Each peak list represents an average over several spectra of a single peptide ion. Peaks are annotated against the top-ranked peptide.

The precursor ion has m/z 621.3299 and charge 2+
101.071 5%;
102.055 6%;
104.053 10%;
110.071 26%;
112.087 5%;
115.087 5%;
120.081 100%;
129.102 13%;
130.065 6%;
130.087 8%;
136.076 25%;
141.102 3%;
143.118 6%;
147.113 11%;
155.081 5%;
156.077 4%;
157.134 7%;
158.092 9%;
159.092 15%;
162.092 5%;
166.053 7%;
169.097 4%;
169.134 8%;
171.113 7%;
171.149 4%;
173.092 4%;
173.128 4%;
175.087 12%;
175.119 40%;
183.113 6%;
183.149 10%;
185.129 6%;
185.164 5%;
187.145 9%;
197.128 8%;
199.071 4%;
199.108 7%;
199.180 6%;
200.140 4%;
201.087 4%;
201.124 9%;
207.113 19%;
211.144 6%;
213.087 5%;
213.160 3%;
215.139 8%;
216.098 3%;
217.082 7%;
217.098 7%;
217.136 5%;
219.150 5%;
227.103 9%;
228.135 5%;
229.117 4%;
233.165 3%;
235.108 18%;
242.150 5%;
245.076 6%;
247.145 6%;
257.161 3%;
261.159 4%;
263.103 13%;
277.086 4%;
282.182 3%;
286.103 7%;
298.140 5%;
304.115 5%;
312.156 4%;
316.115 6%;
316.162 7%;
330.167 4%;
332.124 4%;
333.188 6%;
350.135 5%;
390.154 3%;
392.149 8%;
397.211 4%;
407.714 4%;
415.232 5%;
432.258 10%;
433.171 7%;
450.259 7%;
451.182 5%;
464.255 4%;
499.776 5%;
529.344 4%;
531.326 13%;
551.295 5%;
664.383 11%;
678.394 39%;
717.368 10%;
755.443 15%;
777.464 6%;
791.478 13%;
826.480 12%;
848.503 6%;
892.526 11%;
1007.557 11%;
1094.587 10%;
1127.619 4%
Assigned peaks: 175.119 is y1 +R, 333.188 is y3 +GT, 432.258 is y4 +V, 531.326 is y5 +V, 678.394 is y6 +F, 791.478 is y7 +I, 892.526 is y8 +T, 1007.557 is y9 +D, 1094.587 is y10 +S, 235.108 is b2 +FS, 350.135 is b3 +D, 451.182 is b4 +T, 158.092 is y1-NH3, 316.162 is y3-NH3, 415.232 is y4-NH3, 257.161 is y5-H2O^2, 217.098 is b2-H2O, 332.124 is b3-H2O, 433.171 is b4-H2O, 207.113 is a2, 286.103 is int. SDT-H2O, 304.115 is int. SDT, 312.156 is int. DTI-H2O, 330.167 is int. DTI, 112.087 is imm R-NH3, 120.081 is imm F
Possible sequences: {"FSDTIFVVGTR": "very strong, 99%"}
PTMs: none | Chemical formula: C57H88N14O17 | Backbone bonds with an ion: 9 of 10 | Source protein: Glutamate/aspartate import solute-binding protein (gltI, P37902) | Location: 126-136 | Species: Escherichia coli

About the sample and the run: Biological source: Escherichia coli. MS2 fragmentation method: HCD.